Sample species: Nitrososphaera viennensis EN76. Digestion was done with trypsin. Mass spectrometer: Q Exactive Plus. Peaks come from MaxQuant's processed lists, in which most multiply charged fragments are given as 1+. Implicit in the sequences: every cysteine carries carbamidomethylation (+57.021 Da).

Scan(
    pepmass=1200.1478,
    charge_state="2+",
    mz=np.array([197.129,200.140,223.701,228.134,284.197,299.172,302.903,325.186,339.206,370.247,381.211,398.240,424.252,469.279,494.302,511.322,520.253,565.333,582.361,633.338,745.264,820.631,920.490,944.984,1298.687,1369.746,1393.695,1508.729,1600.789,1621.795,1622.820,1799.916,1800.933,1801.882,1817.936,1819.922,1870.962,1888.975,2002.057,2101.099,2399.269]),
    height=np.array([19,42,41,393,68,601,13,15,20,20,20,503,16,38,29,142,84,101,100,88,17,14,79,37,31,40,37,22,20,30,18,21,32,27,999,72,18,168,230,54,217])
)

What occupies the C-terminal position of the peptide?
Lysine, i.e. K.

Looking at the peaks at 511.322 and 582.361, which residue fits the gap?
gap=71.039; residue=alanine (A); residue mass=71.037

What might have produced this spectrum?
  NLAVIAPVIDTEKDSTVIGNMAK, very strong

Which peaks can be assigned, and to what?
y17 at 1817.936; b3 at 299.172; b4 at 398.240; b2 at 228.134; y19 at 2002.057; y18 at 1888.975; b5 at 511.322; b6-NH3 at 565.333; b6 at 582.361; y6 at 633.338; y5 at 520.253; y9 at 920.490; int. LAV at 284.197; y20 at 2101.099; a2 at 200.140; y13 at 1393.695; y18 2+ at 944.984; y17-NH3 at 1800.933; y15 at 1621.795; b5-NH3 at 494.302; y14 at 1508.729; y17-H2O at 1799.916; a4 at 370.247; b4-NH3 at 381.211; int. PV at 197.129; y18-H2O at 1870.962

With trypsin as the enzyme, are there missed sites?
1, after K13.